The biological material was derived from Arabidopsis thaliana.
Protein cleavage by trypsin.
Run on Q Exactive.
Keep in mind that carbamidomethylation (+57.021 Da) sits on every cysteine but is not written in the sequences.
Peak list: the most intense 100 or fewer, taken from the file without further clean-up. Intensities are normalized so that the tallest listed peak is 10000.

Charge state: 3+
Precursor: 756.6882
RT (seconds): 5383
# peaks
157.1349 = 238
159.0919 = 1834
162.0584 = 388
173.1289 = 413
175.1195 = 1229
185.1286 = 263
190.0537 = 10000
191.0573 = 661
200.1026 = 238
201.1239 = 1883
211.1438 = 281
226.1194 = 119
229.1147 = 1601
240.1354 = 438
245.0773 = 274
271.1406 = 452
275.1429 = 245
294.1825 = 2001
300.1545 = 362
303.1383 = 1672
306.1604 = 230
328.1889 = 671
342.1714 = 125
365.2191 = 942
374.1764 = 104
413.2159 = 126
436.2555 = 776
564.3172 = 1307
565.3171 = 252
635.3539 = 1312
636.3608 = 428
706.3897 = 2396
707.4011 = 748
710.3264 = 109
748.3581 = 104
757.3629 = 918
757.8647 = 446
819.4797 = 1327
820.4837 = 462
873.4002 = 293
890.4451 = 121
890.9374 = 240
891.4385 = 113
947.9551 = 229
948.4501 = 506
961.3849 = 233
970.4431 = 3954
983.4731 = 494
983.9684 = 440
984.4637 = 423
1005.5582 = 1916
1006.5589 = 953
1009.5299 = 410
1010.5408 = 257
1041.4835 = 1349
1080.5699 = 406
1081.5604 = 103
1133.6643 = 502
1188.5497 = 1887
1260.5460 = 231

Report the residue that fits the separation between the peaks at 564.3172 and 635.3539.
Observed difference: 71.0367. Matching residue: alanine (A). Residue mass: 71.0371.

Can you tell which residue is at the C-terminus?
K = lysine.

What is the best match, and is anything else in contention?
1. [+42.0106]-M[+15.9949]IADGSEDEEKWLAAGAAAFK - almost certain, 99%

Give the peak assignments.
190.0537 is b1 | 706.3897 is y8 | 294.1825 is y2 | 1005.5582 is y10 | 159.0919 is imm W | 303.1383 is b2 | 819.4797 is y9 | 635.3539 is y7 | 564.3172 is y6 | 1006.5589 is y10 isotope | 365.2191 is y3 | 436.2555 is y4 | 191.0573 is b1 isotope | 948.4501 is y18++ isotope | 1133.6643 is y11 | 983.4731 is y19++ | 820.4837 is y9 isotope | 271.1406 is int(AAGA) | 983.9684 is y19++ isotope | 636.3608 is y7 isotope | 984.4637 is y19++ 2nd isotope | 162.0584 is a1 | 300.1545 is int(IAD) | 245.0773 is int(ED) | 185.1286 is int(IA) | 565.3171 is y6 isotope | 275.1429 is a2 | 157.1349 is int(IA-CO) | 200.1026 is int(AAG) | 947.9551 is y18++ | 890.4451 is y17++ | 374.1764 is b3

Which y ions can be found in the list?
y2, y3, y4, y6, y7, y8, y9, y10, y11, y17, y18 and y19.

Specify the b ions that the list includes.
b1, b2 and b3.